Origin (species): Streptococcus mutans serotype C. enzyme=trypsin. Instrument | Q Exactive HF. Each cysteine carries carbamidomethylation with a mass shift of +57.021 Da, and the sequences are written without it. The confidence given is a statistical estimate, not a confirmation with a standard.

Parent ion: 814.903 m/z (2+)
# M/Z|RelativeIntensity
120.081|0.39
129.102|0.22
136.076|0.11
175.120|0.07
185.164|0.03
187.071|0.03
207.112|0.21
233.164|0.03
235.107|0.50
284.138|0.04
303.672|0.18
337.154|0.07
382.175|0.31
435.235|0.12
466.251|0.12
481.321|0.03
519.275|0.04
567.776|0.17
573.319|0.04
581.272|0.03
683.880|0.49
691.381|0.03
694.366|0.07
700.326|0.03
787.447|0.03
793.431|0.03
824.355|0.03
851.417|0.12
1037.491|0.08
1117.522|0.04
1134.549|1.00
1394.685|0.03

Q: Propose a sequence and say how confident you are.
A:
1) SFFIPWCQKPYR - very strong

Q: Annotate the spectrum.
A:
ion	m/z
imm(F)	120.081
imm(Y)	136.076
y1	175.120
a2	207.112
b2	235.107
internal PW	284.138
b3	382.175
y3	435.235
y8²⁺	567.776
y5	691.381
internal PWCQK	700.326
y6	851.417
y7	1037.491
y8-NH3	1117.522
y8	1134.549
y10	1394.685

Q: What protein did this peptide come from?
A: Dipeptidase (IGS65_001815, A0AAX1K648), residues 263 to 274.

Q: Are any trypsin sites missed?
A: None present.

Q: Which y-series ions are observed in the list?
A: y1, y3, y5, y6, y7, y8 and y10.

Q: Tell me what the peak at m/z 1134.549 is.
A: m/z 1134.549 is identified as y8, representing the last 8 residues (PWCQKPYR), charge 1+.